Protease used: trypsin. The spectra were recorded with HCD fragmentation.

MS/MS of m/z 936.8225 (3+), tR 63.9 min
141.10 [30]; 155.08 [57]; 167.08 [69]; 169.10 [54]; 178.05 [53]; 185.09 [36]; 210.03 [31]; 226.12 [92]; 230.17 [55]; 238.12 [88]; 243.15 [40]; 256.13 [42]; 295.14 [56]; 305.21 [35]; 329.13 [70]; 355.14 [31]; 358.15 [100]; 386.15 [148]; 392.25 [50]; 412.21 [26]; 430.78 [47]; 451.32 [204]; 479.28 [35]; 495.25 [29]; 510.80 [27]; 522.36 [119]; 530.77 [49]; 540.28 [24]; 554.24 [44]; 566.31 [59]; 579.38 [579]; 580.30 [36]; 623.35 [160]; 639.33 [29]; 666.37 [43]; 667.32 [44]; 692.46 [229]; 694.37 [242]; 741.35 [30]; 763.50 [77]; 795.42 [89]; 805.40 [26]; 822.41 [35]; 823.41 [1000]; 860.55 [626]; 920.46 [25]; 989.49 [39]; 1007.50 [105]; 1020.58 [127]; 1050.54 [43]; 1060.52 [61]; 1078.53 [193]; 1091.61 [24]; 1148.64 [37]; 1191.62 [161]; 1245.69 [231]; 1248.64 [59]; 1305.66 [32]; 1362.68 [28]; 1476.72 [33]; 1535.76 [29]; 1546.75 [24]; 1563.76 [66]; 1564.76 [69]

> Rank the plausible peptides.
(tmtpro)-SSSGAEPSALGGGGGSPGAC(cam)PALGAK(tmtpro) - 0.99

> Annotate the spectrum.
int(PA-CO) at 141.10, int(PG) at 155.08, int(PS-H2O) at 167.08, int(PA) at 169.10, int(PS) at 185.09, int(PGA) at 226.12, int(PSA-H2O) at 238.12, int(PSA) at 256.13, intact tag at 305.21, int(AC(cam)P) at 329.13, int(PGAC(cam)) at 386.15, b1 at 392.25, y6²⁺ at 430.78, y1 at 451.32, b2 at 479.28, y7²⁺ at 510.80, y2 at 522.36, int(PGAC(cam)PA) at 554.24, b3 at 566.31, y3 at 579.38, y10²⁺ at 623.35, a5 at 666.37, y4 at 692.46, b5 at 694.37, y5 at 763.50, a6 at 795.42, b6-H2O at 805.40, b6 at 823.41, y6 at 860.55, b7 at 920.46, b8-H2O at 989.49, b8 at 1007.50, y7 at 1020.58, a9 at 1050.54, b9-H2O at 1060.52, b9 at 1078.53, y9 at 1148.64, b10 at 1191.62, y10 at 1245.69, b11 at 1248.64, b12 at 1305.66, b13 at 1362.68, b15 at 1476.72, a16 at 1535.76, b16 at 1563.76, b16 13C at 1564.76

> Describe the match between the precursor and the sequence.
m/z (calc) = 936.8196; error = +3.1 ppm.